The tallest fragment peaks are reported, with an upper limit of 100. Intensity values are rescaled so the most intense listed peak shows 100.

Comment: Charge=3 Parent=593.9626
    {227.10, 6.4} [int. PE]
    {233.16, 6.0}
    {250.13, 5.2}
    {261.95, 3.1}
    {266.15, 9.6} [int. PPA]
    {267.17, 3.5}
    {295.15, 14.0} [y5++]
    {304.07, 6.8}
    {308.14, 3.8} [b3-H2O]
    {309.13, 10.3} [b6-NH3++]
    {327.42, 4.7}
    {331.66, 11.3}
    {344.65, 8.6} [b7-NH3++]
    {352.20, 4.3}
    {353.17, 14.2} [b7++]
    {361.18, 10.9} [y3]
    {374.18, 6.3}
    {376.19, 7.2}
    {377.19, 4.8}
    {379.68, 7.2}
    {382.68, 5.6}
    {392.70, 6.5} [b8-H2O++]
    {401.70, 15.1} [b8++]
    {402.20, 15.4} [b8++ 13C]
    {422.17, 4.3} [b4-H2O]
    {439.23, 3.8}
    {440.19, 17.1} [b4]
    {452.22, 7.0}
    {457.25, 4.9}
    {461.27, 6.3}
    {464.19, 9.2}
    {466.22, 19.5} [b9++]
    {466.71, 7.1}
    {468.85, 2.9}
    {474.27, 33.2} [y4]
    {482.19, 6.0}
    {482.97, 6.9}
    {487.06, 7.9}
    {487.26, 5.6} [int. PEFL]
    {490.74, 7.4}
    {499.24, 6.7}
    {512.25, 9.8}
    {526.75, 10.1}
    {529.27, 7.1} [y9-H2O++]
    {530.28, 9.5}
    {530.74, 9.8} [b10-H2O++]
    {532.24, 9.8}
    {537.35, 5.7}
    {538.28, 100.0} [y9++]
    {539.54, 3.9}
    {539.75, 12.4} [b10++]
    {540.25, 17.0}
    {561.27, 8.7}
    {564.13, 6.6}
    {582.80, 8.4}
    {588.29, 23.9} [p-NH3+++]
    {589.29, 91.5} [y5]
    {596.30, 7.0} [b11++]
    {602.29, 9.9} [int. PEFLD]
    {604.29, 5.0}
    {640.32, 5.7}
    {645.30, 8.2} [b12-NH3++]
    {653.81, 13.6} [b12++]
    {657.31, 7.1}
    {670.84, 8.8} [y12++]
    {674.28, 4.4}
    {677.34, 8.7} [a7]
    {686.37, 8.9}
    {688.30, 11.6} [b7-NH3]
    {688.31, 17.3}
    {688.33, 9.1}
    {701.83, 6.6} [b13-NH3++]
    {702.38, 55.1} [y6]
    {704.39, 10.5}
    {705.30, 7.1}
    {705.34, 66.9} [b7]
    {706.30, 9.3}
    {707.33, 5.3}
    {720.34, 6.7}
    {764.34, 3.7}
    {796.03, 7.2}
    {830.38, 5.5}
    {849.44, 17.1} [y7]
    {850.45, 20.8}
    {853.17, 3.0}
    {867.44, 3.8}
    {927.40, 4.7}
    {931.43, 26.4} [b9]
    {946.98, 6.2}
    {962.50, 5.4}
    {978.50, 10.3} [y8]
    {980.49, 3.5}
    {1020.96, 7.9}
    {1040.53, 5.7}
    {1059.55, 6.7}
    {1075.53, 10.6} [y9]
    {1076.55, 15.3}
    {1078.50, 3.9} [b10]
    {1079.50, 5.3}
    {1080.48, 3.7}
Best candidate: TSHNPPAPEFLDLADR
How sure: 99%
Elemental formula: C78H118N22O26 | Theoretical neutral mass: 1778.8588 Da | Matched intensity: 61% | Bonds covered: 8 of 15 | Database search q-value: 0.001 | Protein: Beta-galactosidase (CHGG_08387, Q2GUG7) | Species: Chaetomium globosum | Order not shown by the fragments: T1-N4, P5-A7, A14-R16

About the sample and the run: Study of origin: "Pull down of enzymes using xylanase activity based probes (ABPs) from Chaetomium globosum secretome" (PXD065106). The sample was sourced from Chaetomium globosum. Sample conditions: material: secretome; medium: Mandels medium with 10 g/L arabinoxylan; extract: streptavidin bead pull-down, tryptic digest. Protease used: trypsin. The spectra were recorded on timsTOF HT.